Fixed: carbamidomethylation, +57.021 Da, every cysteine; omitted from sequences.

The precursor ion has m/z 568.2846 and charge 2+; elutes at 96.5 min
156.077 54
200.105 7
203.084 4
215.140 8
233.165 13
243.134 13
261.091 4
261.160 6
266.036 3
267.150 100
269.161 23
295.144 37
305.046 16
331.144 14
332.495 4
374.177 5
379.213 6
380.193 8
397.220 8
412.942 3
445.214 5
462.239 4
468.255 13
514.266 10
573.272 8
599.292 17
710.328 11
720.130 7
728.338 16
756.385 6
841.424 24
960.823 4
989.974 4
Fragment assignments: 267.150 = a2+; 156.077 = y1+; 295.144 = b2+; 841.424 = y7+; 269.161 = y2+; 599.292 = y5+; 728.338 = y6+; 331.144 = int(MAQ); 243.134 = int(LE); 468.255 = y4+; 233.165 = int(FL-CO); 710.328 = y6-H2O+; 215.140 = int(LE-CO); 380.193 = y3-NH3+; 397.220 = y3+; 200.105 = int(AQ); 261.160 = int(FL); 445.214 = int(LEMA); 374.177 = int(LEM); 261.091 = int(EM); 203.084 = int(MA)
Rank 1: FFLEMAQLH
Certainty: 99%
Alternative assignments: none close
PTMs: none
Calculated monoisotopic mass: 1134.5532 Da
Bonds covered: 7 of 8
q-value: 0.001
Protein: Beta-Ala-His dipeptidase (CNDP1, Q96KN2)
Location: 499-507
Species: Homo sapiens
Order taken from the database: none

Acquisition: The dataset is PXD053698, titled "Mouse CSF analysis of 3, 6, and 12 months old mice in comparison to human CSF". Species listed for the study: Homo sapiens and Mus musculus. Experimental condition: clinical group: no history of neurological disease; material: cerebrospinal fluid. The digesting enzyme was trypsin. Measured on Q Exactive (HCD).